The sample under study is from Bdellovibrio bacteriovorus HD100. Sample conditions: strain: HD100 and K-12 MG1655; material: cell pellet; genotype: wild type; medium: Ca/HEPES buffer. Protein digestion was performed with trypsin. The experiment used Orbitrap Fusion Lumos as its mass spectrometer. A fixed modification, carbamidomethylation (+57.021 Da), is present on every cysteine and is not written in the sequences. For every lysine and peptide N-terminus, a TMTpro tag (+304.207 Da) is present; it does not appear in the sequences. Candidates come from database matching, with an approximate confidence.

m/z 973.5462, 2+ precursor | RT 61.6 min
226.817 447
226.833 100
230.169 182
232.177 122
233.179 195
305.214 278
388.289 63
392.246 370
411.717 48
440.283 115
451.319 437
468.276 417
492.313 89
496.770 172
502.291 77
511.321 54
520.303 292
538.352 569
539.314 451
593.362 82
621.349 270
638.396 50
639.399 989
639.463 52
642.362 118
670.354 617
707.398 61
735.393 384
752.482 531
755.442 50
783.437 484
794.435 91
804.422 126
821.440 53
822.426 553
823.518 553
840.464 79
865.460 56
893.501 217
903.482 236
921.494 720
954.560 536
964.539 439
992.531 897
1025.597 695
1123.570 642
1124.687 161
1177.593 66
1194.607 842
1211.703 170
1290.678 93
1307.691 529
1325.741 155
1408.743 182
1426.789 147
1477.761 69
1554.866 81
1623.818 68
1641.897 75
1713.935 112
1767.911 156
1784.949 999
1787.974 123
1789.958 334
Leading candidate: SQTNSVAMAITSK (prob. 0.99)
Mods: only the fixed ones; Chemical formula: C70[13C]14H146N18[15N]4O27S; Precursor mass error: -1.1 ppm; Intensity explained: 67%; Bond coverage: 12 of 12; Protein match: ATP synthase subunit b (atpF, Q6MGM2); Precursor neutral mass: 1945.078 Da; Order taken from the database: none
Identified fragments:
639.399: y_3
992.531: b_7
1194.607: b_9
921.494: b_6
1025.597: y_7
1123.570: b_8
538.352: y_2
823.518: y_5
822.426: b_5
954.560: y_6
752.482: y_4
1307.691: b_10
964.539: precursor-18^2
451.319: y_1
735.393: b_4
392.246: b_1
520.303: b_2
305.214: whole tag
621.349: b_3
903.482: b_6-18
893.501: a_6
1408.743: b_11
1211.703: y_9
1325.741: y_10
1426.789: y_11
804.422: b_5-18
1290.678: b_10-17
794.435: a_5
492.313: a_2
593.362: a_3
502.291: b_2-18
1477.761: b_12-18
1177.593: b_9-17
707.398: a_4